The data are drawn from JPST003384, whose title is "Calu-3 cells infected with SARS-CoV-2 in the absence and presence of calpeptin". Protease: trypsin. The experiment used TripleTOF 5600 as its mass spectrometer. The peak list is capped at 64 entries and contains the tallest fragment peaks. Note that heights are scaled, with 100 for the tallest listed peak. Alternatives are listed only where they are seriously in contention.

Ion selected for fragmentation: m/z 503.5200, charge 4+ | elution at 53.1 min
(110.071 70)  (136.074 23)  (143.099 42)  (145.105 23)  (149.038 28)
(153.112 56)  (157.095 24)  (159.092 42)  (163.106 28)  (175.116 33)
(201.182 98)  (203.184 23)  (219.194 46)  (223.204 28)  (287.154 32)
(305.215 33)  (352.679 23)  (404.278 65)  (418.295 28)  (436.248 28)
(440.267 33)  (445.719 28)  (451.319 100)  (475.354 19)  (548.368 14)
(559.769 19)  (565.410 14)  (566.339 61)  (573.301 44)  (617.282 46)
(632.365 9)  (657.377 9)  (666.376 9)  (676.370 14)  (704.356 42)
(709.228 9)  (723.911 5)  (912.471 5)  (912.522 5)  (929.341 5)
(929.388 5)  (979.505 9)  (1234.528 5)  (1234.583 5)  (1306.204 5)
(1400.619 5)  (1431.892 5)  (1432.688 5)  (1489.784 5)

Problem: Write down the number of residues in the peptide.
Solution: It has 11 residues.

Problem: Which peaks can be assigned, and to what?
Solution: [(110.07, "imm(H)"), (159.09, "imm(W)"), (287.15, "b2^2"), (352.68, "b3^2"), (436.25, "b1"), (445.72, "b4^2"), (451.32, "y1"), (559.77, "b6^2"), (566.34, "y2"), (573.30, "b2"), (617.28, "b7^2"), (676.37, "a3"), (704.36, "b3")]

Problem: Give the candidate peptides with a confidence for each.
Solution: (itraq8)-MHMWVEDVLDK(itraq8) - 0.99

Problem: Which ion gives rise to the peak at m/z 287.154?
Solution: m/z 287.154 is due to b2^2, that is, the first 2 residues (MH), charge 2+.

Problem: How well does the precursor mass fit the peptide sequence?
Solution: Computed m/z 503.5205, giving -1.0 ppm error.